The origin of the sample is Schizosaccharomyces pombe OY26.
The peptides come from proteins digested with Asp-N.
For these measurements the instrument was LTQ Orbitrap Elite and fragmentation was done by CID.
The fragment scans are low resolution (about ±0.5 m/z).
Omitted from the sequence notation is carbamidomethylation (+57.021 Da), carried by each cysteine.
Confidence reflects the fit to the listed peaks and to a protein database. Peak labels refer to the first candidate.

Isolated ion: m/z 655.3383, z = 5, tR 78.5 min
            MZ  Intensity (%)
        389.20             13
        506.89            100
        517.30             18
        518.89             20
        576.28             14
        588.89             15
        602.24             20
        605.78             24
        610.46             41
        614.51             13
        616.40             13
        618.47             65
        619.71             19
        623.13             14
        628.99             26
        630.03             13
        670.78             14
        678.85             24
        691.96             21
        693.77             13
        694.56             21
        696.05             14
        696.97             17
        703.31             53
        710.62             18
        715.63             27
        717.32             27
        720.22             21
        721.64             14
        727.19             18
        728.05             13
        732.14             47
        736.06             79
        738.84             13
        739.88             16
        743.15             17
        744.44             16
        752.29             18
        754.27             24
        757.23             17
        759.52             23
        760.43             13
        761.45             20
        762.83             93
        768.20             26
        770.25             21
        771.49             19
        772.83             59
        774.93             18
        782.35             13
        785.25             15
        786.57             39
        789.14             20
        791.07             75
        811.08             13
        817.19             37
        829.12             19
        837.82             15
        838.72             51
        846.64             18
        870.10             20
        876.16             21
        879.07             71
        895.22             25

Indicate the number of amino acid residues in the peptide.
A total of 30 residues.

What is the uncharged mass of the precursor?
3271.655 Da [(m/z − 1.00728) × 5].

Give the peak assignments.
y3 +KEL (389.20) | y4 +K (517.30) | y6 +LM (761.45) | y14++ (817.19) | y16++ +GV (895.22) | b11++ or y10++ (576.28)

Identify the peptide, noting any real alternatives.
{"DAFGTAHRAHSSM[Oxidation]VGVDLPRVSGFLMKKEL": "98%"}

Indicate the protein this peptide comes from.
Phosphoglycerate kinase (pgk1, O60101), residues 162 to 191.

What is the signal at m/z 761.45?
m/z 761.45 is due to y6, that is, the last 6 residues (LMKKEL), charge 1+.